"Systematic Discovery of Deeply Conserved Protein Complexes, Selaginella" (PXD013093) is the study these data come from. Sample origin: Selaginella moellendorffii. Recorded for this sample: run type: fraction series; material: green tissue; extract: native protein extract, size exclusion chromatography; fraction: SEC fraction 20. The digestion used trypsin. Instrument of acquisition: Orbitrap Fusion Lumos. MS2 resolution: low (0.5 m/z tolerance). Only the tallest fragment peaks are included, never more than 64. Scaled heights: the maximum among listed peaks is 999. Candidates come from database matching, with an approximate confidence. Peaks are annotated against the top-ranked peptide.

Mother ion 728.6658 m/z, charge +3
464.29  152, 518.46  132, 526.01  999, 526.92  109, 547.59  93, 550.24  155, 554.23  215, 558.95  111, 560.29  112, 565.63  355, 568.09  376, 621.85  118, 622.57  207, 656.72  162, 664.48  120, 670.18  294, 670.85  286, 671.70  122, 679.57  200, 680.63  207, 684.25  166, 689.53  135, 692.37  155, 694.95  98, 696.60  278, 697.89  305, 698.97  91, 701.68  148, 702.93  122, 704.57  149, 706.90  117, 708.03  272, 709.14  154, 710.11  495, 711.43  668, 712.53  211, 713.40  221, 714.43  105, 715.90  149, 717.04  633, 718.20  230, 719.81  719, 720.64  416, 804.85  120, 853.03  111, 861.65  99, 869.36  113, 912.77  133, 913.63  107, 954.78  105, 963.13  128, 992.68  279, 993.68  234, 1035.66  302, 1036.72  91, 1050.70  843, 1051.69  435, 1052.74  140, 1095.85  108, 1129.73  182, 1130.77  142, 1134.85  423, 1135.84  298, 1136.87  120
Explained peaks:
y10²⁺	526.01
y10	1050.70
y10 M+1	1051.69
b11	1134.85
b11²⁺	568.09
b10	1035.66
b11 M+1	1135.84
y13²⁺	696.60
y6	622.57
y4	464.29
y17²⁺	912.77
b10²⁺	518.46
y18²⁺	963.13
y15²⁺	804.85
y16²⁺	869.36
b10 M+1	1036.72
Hits:
1. ASTTSETDNKVPDESASSETK: secure
PTMs: none; Theoretical neutral mass: 2182.9713 Da; Bonds covered: 9 of 20; From protein: Lon protease homolog (SELMODRAFT_30423, D8QXF0); Residues: 688-708; Organism: Selaginella moellendorffii; Observed mass: 2182.976 Da; Order taken from the database: A1-T3, T7-D8, N9-K10, P12-S15, A16-S17, S18-K21